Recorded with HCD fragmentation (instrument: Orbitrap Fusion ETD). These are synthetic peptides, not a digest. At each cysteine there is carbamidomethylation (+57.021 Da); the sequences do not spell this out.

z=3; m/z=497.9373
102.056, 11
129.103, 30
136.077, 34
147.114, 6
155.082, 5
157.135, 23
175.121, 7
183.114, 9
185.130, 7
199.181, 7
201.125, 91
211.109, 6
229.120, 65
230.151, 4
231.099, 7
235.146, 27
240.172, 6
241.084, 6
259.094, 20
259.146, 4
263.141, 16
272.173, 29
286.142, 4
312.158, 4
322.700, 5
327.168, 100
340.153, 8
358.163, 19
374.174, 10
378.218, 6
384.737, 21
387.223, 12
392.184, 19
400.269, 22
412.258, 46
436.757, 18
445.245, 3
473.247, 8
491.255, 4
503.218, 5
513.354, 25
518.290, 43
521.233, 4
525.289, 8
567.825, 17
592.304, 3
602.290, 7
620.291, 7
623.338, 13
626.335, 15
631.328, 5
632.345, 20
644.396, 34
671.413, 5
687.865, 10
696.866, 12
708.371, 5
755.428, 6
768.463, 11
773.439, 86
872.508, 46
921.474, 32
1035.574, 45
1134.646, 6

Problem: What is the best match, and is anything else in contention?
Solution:
1. VEEVYVEMLKPR, 99%

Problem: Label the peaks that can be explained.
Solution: 201.125: a_2; 773.439: y_6; 229.120: b_2; 872.508: y_7; 1035.574: y_8; 518.290: y_8++; 644.396: y_5; 136.077: imm. Y; 272.173: y_2; 235.146: VY-CO internal; 513.354: y_4; 400.269: y_3; 259.094: EE internal; 632.345: y_10++; 358.163: b_3; 392.184: EVY internal; 436.757: y_7++; 567.825: y_9++; 263.141: VY internal; 623.338: y_10-H2O++; 696.866: y_11++; 387.223: y_6++; 102.056: imm. E; 374.174: EML internal; 687.865: y_11-H2O++; 340.153: b_3-H2O; 473.247: VEML internal; 175.121: y_1; 602.290: b_5-H2O; 620.291: b_5; 231.099: EE-CO internal; 241.084: EE-H2O internal; 1134.646: y_9; 378.218: y_6-H2O++; 755.428: y_6-H2O; 211.109: b_2-H2O; 322.700: y_5++; 491.255: EVYV internal; 521.233: EEVY internal; 592.304: a_5

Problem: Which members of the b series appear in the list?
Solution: b2, b3 and b5.

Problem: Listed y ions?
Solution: y1, y2, y3, y4, y5, y6, y7, y8, y9, y10 and y11.